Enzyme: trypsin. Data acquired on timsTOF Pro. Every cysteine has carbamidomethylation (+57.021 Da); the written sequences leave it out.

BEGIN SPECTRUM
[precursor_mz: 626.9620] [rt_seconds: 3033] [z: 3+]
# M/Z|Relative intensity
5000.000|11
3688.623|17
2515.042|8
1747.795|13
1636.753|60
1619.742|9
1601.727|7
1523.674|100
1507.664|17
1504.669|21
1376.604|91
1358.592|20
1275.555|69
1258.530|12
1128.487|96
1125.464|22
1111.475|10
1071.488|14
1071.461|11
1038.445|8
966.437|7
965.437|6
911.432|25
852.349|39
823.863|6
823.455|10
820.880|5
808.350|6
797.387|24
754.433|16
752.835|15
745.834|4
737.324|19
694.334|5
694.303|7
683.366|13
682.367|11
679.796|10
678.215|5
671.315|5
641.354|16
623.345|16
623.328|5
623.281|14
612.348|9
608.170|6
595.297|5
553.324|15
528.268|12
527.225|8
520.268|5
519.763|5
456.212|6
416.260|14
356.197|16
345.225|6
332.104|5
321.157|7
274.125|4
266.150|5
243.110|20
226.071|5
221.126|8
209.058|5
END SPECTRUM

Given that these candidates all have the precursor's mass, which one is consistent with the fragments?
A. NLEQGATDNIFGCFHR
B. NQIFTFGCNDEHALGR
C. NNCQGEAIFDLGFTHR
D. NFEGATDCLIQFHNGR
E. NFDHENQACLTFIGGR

Result: B, NQIFTFGCNDEHALGR. Tally of matched b and y ions: 0 for A, 15 for B, 0 for C, 0 for D and 0 for E.

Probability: 0.99
Ions assigned: 243.110 = b2 | 332.104 = internal GCN | 345.225 = y3 | 356.197 = b3 | 416.260 = y4 | 456.212 = y8^2 | 527.225 = y9-18^2 | 553.324 = y5 | 679.796 = y12-18^2 | 682.367 = y6 | 797.387 = y7 | 911.432 = y8 | 1071.461 = y9 | 1111.475 = y10-17 | 1128.487 = y10 | 1258.530 = y11-17 | 1275.555 = y11 | 1358.592 = y12-18 | 1376.604 = y12 | 1523.674 = y13 | 1619.742 = y14-17 | 1636.753 = y14 | 1747.795 = y15-17